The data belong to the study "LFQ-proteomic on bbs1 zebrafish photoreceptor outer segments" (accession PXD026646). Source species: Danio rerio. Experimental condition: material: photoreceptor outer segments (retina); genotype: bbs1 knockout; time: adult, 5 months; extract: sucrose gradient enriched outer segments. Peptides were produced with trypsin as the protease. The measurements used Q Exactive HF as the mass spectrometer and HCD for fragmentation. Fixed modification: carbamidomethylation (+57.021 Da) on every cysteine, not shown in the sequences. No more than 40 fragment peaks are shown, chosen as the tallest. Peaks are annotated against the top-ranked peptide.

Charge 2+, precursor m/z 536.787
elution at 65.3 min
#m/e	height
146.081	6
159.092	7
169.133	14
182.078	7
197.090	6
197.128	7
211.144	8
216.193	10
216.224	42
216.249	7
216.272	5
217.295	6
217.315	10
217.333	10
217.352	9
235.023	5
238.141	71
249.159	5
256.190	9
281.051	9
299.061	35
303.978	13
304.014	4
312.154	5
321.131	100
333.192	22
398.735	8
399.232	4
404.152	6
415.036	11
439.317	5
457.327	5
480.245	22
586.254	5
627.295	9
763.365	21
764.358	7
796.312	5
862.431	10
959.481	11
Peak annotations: 159.092 = W immonium | 211.144 = b2 | 333.192 = y2 | 480.245 = y8 2+ | 763.365 = y6 | 862.431 = y7 | 959.481 = y8
Putative peptide: IPVDVTDWK (confidence 99%)
Monoisotopic mass: 1071.5601 Da; Intensity explained: 18%; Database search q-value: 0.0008; Protein's organism: Danio rerio; Stretches of unproven order: D4-D7, W8-K9